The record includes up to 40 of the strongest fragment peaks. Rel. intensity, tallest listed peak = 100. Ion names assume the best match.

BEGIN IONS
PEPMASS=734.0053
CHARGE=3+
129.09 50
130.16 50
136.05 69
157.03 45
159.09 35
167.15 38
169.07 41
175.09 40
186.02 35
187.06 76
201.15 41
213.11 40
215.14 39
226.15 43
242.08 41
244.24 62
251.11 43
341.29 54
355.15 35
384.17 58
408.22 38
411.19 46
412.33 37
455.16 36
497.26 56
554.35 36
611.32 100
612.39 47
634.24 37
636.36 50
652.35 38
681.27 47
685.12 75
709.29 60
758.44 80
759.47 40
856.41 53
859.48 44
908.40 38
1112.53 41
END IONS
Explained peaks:
| m/z | ion |
|---|---|
| 244.24 | y2 +PK |
| 411.19 | y3 +S(+79.97) |
| 652.35 | y6 +GLA |
| 709.29 | y7 +G |
| 856.41 | y8 +F |
| 1112.53 | b13 |
| 129.09 | y1-H2O |
| 226.15 | y2-H2O |
| 554.35 | y6-H3PO4 |
| 611.32 | y7-H3PO4 |
| 758.44 | y8-H3PO4 |
| 859.48 | y9-H3PO4 |
| 355.15 | b4 or y7++ |
| 681.27 | y13++ or b8 |
| 612.39 | y7-H3PO4 isotope |
| 759.47 | y8-H3PO4 isotope |
Best match: IPGSPSAAASSADMTFGGLAS(+79.97)PK 99%
Formula: C91H147N24O35PS | Theoretical neutral mass: 2198.9919 Da | Precursor mass error: +1.0 ppm | Bond coverage: 6 of 22 | Protein: E3 ubiquitin-protein ligase MYCBP2 (Mycbp2, Q7TPH6) | Protein's organism: Mus musculus | Observed mass: 2198.994 Da

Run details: The sample material stems from Mus musculus. Recorded on Orbitrap Fusion Lumos. Fragments were measured at unit resolution, so match them within 0.5 m/z.